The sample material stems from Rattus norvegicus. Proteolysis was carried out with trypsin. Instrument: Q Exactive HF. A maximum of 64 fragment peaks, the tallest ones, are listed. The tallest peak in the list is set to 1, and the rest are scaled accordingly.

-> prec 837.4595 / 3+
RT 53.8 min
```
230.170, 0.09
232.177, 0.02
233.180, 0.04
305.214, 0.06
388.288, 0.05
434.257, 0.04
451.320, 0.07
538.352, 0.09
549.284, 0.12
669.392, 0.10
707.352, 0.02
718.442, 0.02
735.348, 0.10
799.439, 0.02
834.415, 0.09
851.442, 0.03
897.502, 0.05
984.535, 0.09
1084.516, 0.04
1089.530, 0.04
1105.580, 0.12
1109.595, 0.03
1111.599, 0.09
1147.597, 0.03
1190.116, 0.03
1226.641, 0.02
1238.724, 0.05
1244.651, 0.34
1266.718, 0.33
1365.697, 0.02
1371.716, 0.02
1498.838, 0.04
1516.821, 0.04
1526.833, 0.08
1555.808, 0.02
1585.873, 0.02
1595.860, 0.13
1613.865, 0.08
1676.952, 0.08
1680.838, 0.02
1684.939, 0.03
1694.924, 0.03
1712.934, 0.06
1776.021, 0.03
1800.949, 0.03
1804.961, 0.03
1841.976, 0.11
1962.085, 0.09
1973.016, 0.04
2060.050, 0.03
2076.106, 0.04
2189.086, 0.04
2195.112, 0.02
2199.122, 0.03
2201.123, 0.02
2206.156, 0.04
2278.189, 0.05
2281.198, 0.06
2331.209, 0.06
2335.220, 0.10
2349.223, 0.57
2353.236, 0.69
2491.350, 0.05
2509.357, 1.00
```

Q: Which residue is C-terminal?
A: K (lysine).

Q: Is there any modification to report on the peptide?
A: Yes, this peptide carries a TMTpro tag on the N-terminus, a TMTpro tag on K6 and a TMTpro tag on K14.

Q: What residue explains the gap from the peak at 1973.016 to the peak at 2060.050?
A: Measured gap 87.034 versus residue mass 87.032: a match to serine (S).

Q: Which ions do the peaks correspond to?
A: 451.320 (y1) | 538.352 (y2) | 669.392 (y3) | 897.502 (y5) | 984.535 (y6) | 1147.597 (y7) | 1244.651 (y8) | 1676.952 (y9) | 1776.021 (y10) | 1962.085 (y12) | 434.257 (b1) | 549.284 (b2) | 735.348 (b4) | 834.415 (b5) | 1266.718 (b6) | 1526.833 (b8) | 1613.865 (b9) | 1712.934 (b10) | 1841.976 (b11) | 1973.016 (b12) | 2060.050 (b13) | 1226.641 (y8-18) | 1595.860 (b9-18) | 1694.924 (b10-18) | 707.352 (a4) | 1238.724 (a6) | 1498.838 (a8) | 1585.873 (a9) | 1684.939 (a10) | 718.442 (internal GEVK[TMTpro]) | 305.214 (whole tag)

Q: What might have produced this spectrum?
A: [TMTpro]-EDGEVK[TMTpro]PYSVEMSK[TMTpro], probability 0.99

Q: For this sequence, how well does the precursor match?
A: Calculated m/z 837.4591 implies an error of +0.4 ppm.

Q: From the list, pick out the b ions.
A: b1, b2, b4, b5, b6, b8, b9, b10, b11, b12 and b13.

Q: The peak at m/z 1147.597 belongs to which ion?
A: The signal at m/z 1147.597 corresponds to y7, namely the last 7 residues (YSVEMSK), charge 1+.